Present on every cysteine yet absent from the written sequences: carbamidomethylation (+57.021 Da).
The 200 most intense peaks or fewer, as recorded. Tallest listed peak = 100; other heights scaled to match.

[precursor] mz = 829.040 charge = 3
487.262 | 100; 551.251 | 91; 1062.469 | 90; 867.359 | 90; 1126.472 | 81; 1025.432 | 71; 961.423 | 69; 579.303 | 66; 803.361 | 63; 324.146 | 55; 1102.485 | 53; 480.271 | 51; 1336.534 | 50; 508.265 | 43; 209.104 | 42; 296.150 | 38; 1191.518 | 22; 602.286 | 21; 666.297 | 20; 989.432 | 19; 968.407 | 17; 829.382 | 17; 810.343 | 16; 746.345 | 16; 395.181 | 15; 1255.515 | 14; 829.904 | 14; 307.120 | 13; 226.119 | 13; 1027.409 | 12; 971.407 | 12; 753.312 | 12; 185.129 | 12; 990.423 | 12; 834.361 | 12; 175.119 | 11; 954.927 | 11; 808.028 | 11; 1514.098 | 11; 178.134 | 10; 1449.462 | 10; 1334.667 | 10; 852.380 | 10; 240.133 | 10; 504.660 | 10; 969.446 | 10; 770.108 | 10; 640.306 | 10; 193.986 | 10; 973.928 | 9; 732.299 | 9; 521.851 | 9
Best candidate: LAWHASGTYDKETGTGGSN[Deamidated]GATM[Oxidation]R, probability 0.98
Modified residues: deamidation on N19 and oxidation on M23
Formula: C103H157N31O39S
Intensity explained: 69%
Order not shown by the fragments: L1-A2, W3-H4, S6-D10, G20-M23
Ions assigned: 487.262 y5-CH4SO, 551.251 y5, 867.359 y9, 1126.472 y12, 1025.432 y11, 579.303 b5, 803.361 y9-CH4SO, 324.146 WH internal, 1102.485 b10, 480.271 a4, 508.265 b4, 209.104 HA internal, 296.150 WH-CO internal, 1191.518 y13-CH4SO, 602.286 y6-CH4SO, 666.297 y6, 989.432 y20++, 968.407 y10, 810.343 y8, 746.345 y8-CH4SO, 395.181 AWH internal, 1255.515 y13, 753.312 y7, 185.129 b2, 175.119 y1, 969.446 b9-H2O

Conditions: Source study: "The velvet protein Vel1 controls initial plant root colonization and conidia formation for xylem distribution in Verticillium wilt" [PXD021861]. Organism of origin: Verticillium dahliae JR2. Sample details: strain: JR2; material: mycelium; medium: potato dextrose medium; time: 72 h growth; extract: GFP-Trap affinity pull-down. Enzymatic digestion was performed using trypsin. Spectra from Q Exactive HF. Processing: isotope clusters collapsed and converted to charge 1; other peaks left as measured.